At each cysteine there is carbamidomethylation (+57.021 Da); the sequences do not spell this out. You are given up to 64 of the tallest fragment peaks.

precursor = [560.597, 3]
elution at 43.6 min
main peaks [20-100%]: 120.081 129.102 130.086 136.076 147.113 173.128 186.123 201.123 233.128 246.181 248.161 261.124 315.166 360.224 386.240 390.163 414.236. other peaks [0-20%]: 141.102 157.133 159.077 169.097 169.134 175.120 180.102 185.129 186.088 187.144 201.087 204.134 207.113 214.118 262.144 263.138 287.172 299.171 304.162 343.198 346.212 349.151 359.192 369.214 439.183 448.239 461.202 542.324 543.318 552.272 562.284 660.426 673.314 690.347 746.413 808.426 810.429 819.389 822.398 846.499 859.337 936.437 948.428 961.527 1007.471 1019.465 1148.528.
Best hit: SIAPYEAEEQNAETK
Confidence: very high, 99%
Other candidates: none
Modified residues: none
Bond coverage: 10 of 14
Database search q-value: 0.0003
Measured neutral mass: 1678.769 Da
Stretches of unproven order: S1-I2, A3-P4, Y5-E6, A12-E13
What each peak is: y(1)-18 129.102, y(1)-17 130.086, imm Y 136.076, y(1) 147.113, a(2) 173.128, y(3)-18^2 180.102, b(2) 201.123, y(2) 248.161, y(3)-18 359.192, b(4) 369.214, y(4) 448.239, int. APYE 461.202, y(5) 562.284, y(6)-17 673.314, y(6) 690.347, y(7) 819.389, y(8) 948.428, y(9) 1019.465

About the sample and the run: The biological source of the sample is Segatella baroniae B14. For digestion, trypsin was used. Run on Q Exactive HF, fragmented with HCD.